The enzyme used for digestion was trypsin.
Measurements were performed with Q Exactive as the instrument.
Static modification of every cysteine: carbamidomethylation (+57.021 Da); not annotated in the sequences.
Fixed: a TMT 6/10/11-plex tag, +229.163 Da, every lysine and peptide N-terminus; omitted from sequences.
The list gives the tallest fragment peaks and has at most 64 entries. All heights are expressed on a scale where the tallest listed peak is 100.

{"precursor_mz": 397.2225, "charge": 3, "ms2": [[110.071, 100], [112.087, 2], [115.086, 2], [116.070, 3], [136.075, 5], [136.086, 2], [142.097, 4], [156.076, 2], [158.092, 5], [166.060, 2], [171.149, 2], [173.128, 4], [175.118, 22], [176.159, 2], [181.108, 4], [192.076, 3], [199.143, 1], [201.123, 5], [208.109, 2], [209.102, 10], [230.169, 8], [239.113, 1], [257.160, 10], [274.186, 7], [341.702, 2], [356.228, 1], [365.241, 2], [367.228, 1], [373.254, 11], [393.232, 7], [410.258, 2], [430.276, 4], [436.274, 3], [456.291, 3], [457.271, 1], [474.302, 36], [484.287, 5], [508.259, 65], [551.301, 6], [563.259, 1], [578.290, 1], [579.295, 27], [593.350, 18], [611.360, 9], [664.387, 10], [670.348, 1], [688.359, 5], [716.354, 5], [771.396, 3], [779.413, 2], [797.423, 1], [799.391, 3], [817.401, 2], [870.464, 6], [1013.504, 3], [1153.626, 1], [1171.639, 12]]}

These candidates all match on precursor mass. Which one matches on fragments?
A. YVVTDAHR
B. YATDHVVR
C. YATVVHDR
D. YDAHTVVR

Option D, YDAHTVVR.

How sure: 99%
Labelled peaks: 110.071 -> imm H, 112.087 -> imm R-17, 136.075 -> imm Y, 158.092 -> y1-17, 171.149 -> int(VV-28), 173.128 -> int(TV-28), 175.118 -> y1, 181.108 -> int(AH-28), 199.143 -> int(VV), 201.123 -> int(TV), 209.102 -> int(AH), 230.169 -> cleaved tag, 239.113 -> int(HT), 257.160 -> y2-17, 274.186 -> y2, 341.702 -> y6^2+, 356.228 -> y3-17, 365.241 -> a1, 373.254 -> y3, 393.232 -> b1, 456.291 -> y4-18, 457.271 -> y4-17, 474.302 -> y4, 508.259 -> b2, 551.301 -> a3, 579.295 -> b3, 593.350 -> y5-18, 611.360 -> y5, 664.387 -> y6-18, 688.359 -> a4, 716.354 -> b4, 779.413 -> y7-18, 797.423 -> y7, 799.391 -> b5-18, 817.401 -> b5